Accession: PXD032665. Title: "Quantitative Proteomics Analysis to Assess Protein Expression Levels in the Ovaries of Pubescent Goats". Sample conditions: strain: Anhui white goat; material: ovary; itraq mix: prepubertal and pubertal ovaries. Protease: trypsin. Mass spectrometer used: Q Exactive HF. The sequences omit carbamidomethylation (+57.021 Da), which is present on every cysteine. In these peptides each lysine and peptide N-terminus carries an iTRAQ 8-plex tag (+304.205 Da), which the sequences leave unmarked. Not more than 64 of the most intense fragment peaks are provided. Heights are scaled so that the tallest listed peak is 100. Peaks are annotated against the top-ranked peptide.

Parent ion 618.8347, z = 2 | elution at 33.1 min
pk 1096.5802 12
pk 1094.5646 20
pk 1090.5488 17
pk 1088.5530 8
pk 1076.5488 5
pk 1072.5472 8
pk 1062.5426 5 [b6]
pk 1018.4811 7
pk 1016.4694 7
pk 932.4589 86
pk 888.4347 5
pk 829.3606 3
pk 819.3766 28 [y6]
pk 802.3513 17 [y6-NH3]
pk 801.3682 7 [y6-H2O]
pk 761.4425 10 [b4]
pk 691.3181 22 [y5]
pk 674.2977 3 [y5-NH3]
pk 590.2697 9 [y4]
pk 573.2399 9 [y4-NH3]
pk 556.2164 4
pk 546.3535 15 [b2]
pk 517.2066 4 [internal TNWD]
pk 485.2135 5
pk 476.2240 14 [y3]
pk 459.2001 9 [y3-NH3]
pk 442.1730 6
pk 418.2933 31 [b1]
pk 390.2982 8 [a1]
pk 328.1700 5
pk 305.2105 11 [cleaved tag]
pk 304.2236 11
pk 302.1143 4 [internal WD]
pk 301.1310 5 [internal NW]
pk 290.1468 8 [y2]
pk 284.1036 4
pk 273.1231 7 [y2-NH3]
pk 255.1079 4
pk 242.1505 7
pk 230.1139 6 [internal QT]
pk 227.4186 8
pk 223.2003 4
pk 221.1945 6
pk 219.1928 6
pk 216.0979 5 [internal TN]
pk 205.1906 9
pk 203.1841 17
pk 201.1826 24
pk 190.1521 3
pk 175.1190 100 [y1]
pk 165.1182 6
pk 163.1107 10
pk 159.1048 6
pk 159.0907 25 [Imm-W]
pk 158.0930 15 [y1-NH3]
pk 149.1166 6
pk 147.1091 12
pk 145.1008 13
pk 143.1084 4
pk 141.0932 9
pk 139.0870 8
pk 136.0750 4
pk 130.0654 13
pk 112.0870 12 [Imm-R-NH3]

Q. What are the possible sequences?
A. LQTNWDR
Conf.: confident
Could also be: n/a

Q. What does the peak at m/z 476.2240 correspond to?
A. That peak, m/z 476.2240, is y3: the last 3 residues (WDR), charge 1+.

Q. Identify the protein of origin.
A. Spartin (A0A8C2PHU2), residues 349 to 355 (not unique: other genes encoding it, 5).

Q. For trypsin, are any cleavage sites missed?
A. None.

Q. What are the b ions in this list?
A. b1, b2, b4 and b6.